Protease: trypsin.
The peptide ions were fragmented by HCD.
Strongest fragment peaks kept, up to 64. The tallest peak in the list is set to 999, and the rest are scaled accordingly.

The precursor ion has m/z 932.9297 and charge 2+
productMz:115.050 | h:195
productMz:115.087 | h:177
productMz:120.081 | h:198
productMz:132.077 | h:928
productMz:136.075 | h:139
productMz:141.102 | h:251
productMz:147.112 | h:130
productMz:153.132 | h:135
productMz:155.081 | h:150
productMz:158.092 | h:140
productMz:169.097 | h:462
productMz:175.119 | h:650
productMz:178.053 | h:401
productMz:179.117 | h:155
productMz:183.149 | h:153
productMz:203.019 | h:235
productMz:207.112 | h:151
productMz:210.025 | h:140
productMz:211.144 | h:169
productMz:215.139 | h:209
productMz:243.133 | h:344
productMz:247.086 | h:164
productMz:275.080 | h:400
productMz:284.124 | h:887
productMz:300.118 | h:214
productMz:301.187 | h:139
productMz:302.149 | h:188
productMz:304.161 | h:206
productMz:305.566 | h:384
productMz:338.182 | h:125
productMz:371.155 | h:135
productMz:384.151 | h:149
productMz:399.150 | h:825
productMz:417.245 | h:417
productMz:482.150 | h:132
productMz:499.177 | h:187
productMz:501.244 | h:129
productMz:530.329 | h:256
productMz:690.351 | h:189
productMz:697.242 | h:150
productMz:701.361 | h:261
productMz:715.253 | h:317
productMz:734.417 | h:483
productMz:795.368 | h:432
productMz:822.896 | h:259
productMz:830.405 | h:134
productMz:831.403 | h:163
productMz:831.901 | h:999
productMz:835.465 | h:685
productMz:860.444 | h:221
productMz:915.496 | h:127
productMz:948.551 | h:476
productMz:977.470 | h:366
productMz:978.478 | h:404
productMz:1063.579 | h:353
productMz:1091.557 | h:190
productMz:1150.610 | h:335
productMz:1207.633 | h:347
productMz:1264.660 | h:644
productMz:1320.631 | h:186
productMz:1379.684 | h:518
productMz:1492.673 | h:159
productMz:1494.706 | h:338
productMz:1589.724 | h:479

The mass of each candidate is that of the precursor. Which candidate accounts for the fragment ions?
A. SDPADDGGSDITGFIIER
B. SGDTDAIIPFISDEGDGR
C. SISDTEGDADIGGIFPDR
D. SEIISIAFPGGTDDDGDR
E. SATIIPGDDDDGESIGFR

SDPADDGGSDITGFIIER (A).

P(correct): 0.99
Annotated peaks:
m/z 115.05: int(GG)
m/z 120.08: imm. F
m/z 141.10: int(PA-CO)
m/z 158.09: y1-NH3
m/z 169.10: int(PA)
m/z 175.12: y1
m/z 215.14: int(IT)
m/z 243.13: int(IE)
m/z 284.12: int(DPA)
m/z 300.12: b3
m/z 304.16: y2
m/z 371.16: b4
m/z 399.15: int(DPAD)
m/z 417.25: y3
m/z 530.33: y4
m/z 697.24: b8-H2O
m/z 715.25: b8
m/z 734.42: y6
m/z 822.90: y16-H2O++
m/z 831.90: y16++
m/z 835.47: y7
m/z 948.55: y8
m/z 1063.58: y9
m/z 1150.61: y10
m/z 1207.63: y11
m/z 1264.66: y12
m/z 1379.68: y13
m/z 1494.71: y14